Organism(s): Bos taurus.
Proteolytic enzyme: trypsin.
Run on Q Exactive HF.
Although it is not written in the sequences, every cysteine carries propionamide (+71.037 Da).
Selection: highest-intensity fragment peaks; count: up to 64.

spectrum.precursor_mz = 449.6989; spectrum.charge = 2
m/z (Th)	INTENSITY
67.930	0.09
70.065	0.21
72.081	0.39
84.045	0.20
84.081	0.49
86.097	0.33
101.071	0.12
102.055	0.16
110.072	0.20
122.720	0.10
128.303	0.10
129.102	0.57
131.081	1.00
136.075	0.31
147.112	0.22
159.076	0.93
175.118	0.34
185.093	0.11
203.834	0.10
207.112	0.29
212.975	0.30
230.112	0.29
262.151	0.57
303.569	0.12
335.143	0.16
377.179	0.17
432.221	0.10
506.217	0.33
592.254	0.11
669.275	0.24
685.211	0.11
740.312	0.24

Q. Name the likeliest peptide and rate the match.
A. SAAYEDSR
P(correct): 99%

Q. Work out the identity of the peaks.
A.
m/z 131.081: a2
m/z 159.076: b2
m/z 262.151: y2
m/z 175.118: y1
m/z 506.217: y4
m/z 136.075: Imm-Y
m/z 230.112: b3
m/z 740.312: y6
m/z 669.275: y5
m/z 84.045: Imm-E-H2O
m/z 377.179: y3
m/z 102.055: Imm-E
m/z 335.143: y5++

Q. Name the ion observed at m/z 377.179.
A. The m/z 377.179 peak is y3, meaning the last 3 residues (DSR), charge 1+.